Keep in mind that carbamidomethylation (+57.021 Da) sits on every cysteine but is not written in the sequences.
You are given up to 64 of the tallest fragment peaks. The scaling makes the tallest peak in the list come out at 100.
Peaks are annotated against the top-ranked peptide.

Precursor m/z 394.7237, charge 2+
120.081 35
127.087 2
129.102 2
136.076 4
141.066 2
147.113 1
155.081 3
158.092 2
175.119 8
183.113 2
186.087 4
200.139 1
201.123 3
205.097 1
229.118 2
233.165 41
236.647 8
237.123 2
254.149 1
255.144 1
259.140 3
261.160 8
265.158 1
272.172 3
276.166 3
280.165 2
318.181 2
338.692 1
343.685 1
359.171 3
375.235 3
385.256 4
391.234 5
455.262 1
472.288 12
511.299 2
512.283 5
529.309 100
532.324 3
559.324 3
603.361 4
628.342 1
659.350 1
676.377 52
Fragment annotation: imm F 120.081, a2 158.092, y1 175.119, b2 186.087, y2-NH3 255.144, y2 272.172, y3 385.256, y4 532.324, y5 603.361
Ranking: {"ANAFIPR": "99%"}
Monoisotopic mass: 787.4341 Da | Share of listed intensity explained: 19% | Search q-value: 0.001 | Taxon: Burkholderia thailandensis | Observed mass: 787.433 Da

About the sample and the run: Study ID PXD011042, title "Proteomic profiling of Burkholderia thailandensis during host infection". Organisms in this study: Homo sapiens and Burkholderia thailandensis. Recorded for this sample: extract: total lysate (input); fraction: gel band 10. The protease here was trypsin. The experiment used Q Exactive as its mass spectrometer.